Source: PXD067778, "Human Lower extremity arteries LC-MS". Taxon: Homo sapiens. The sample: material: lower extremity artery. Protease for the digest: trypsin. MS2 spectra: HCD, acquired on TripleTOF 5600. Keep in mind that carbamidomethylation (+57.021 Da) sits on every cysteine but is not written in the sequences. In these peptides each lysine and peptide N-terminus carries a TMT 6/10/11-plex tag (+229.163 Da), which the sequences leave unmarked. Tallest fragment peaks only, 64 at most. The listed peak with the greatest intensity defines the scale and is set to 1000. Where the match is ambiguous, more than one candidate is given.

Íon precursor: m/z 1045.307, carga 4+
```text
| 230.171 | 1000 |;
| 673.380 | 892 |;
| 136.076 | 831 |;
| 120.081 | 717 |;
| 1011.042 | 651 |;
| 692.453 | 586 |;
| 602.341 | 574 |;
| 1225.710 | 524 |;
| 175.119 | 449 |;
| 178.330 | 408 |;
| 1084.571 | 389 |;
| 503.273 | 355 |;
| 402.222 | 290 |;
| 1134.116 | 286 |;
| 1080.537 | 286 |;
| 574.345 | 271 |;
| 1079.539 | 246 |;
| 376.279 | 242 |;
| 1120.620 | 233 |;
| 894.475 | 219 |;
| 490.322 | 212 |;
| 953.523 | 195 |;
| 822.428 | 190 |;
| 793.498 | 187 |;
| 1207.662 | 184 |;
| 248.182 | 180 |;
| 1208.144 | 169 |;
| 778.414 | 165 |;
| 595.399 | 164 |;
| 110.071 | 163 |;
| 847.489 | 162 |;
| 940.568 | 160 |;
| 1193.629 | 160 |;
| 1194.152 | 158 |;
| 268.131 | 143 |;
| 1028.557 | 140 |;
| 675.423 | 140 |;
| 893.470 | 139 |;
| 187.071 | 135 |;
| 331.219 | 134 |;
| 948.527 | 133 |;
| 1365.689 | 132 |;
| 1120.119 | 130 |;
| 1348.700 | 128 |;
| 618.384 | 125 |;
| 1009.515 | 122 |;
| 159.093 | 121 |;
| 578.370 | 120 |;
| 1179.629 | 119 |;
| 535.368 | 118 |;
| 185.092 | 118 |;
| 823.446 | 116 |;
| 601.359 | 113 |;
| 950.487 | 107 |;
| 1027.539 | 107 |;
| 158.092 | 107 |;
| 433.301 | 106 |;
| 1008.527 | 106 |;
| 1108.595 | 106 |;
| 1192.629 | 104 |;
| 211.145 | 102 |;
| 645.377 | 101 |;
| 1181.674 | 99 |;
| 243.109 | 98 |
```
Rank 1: GDTVAPGAEGLLNLRPDDFVFYVGGYPSTFTPPPLLR
Match confidence: 0.90
Modifications: only the fixed ones | Monoisotopic mass: 4177.1727 Da | Species: Homo sapiens | Measured neutral mass: 4177.199 Da
Labelled peaks: 230.171 -> cleaved tag; 673.380 -> b(5); 136.076 -> Y immonium; 120.081 -> F immonium; 1011.042 -> b(18)^2+; 692.453 -> y(6); 602.341 -> b(4); 1225.710 -> y(11); 175.119 -> y(1); 1084.571 -> b(19)^2+; 503.273 -> b(3); 402.222 -> b(2); 1134.116 -> b(20)^2+; 574.345 -> a(4); 953.523 -> b(17)^2+; 793.498 -> y(7); 1207.662 -> b(21)^2+; 595.399 -> y(5); 847.489 -> b(15)^2+; 940.568 -> y(8); 675.423 -> y(6)-17; 187.071 -> internal EG; 1009.515 -> b(9)-18; 578.370 -> y(5)-17; 1179.629 -> b(11)-18; 185.092 -> internal PS; 1027.539 -> b(9); 158.092 -> y(1)-17; 211.145 -> internal PL